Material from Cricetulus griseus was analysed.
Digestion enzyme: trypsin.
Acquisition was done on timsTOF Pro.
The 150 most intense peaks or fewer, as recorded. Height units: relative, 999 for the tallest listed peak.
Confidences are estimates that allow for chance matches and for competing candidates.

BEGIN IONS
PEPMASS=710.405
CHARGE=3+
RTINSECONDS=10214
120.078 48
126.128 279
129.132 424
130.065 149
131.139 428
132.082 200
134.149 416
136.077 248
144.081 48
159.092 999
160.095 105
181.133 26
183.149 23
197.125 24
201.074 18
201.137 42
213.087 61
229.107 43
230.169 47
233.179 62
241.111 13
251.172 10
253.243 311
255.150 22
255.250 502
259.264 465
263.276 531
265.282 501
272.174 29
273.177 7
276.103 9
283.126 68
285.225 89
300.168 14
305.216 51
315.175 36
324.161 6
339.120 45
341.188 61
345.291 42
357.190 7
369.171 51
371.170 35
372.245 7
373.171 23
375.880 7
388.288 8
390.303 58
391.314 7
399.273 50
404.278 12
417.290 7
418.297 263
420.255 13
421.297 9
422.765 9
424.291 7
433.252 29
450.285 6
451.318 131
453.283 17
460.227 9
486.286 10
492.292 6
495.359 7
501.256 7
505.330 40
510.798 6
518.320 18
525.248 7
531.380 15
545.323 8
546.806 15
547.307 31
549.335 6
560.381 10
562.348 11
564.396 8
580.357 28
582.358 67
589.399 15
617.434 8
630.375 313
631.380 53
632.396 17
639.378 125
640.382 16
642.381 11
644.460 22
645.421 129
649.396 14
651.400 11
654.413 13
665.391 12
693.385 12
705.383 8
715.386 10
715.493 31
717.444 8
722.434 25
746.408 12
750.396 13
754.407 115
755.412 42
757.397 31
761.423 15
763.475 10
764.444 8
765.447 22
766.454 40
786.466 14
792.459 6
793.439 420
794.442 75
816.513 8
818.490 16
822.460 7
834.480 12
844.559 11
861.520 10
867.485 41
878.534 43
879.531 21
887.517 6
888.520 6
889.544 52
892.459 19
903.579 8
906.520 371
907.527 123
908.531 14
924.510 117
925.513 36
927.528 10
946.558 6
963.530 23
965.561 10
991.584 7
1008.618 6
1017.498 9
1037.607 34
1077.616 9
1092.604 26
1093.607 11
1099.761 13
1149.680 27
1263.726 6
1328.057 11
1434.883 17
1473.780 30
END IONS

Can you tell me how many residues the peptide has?
It contains 13 residues.

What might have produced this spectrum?
[+304.2071]-IPDYIWLGLDGMK[+304.2071] (confident)

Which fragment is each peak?
126.128,reporter
129.132,reporter
131.139,reporter
134.149,reporter
136.077,Imm-Y
159.092,Imm-W
160.095,Imm-W M+1
213.087,int PD
272.174,int IW-28
273.177,int IW-28 M+1
300.168,int IW
357.190,int WLG
390.303,a(1)
418.297,b(1)
451.318,y(1)
582.358,y(2)
630.375,b(3)
631.380,b(3) M+1
639.378,y(3)
640.382,y(3) M+1
754.407,y(4)
755.412,y(4) M+1
765.447,a(4)
793.439,b(4)
794.442,b(4) M+1
867.485,y(5)
906.520,b(5)
907.527,b(5) M+1
908.531,b(5) M+2
924.510,y(6)
925.513,y(6) M+1
1092.604,b(6)
1093.607,b(6) M+1

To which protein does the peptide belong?
Terpene cyclase/mutase family member (Lss, G3H8Y0), residues 367 to 379.

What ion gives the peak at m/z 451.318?
m/z 451.318 is y(1): the last residue (K), charge 1+.